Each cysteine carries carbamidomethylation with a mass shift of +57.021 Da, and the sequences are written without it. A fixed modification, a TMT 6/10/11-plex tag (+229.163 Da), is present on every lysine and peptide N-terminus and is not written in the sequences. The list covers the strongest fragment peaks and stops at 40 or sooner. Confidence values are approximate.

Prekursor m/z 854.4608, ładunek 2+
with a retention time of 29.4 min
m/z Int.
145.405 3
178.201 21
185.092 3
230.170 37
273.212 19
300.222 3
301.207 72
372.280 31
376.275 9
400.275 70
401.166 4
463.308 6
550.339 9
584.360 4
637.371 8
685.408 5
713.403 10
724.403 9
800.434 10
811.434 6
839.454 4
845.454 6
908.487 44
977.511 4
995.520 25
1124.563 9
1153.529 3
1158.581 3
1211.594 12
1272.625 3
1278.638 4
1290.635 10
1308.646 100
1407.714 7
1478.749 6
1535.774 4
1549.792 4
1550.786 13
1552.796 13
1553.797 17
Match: AVPSESPSSSSSK (near certain, 99%)
Modified residues: only the fixed ones; Elemental formula: C66[13C]8H124N16[15N]2O27; Theoretical neutral mass: 1706.9092 Da; Mass error: -1.3 ppm; Bonds covered: 12 of 12; Protein: General transcription factor IIE subunit 2 (Gtf2e2, Q9D902); Protein positions: 26-38; Taxon: Mus musculus; Measured neutral mass: 1706.907 Da
What each peak is: {"1308.646": "y11", "301.207": "b1", "400.275": "b2", "908.487": "y7", "230.170": "intact tag", "372.280": "a2", "995.520": "y8", "273.212": "a1", "1211.594": "y10", "713.403": "b5", "800.434": "b6", "1290.635": "y11-H2O", "376.275": "y1", "1124.563": "y9", "724.403": "y5", "550.339": "y3", "637.371": "y4", "1407.714": "y12", "811.434": "y6", "845.454": "p-H2O^2+", "463.308": "y2", "685.408": "a5", "401.166": "internal PSES", "584.360": "b4", "977.511": "y8-H2O", "185.092": "internal PS", "1158.581": "b10"}

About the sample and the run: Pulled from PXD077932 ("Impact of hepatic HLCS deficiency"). Organism: Mus musculus. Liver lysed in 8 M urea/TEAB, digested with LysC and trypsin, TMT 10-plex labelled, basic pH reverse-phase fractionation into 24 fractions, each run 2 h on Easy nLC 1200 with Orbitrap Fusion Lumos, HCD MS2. Conditions of this sample: run type: fraction series; material: liver; genotype: Hlcs floxed; time: 24 h fasted; tmt mix: eGFP-injected control and iCre-injected Hlcs liver knockout; fraction: 15. Digestion of the proteins employed trypsin. Spectra were acquired by HCD fragmentation; the instrument was Orbitrap Fusion Lumos.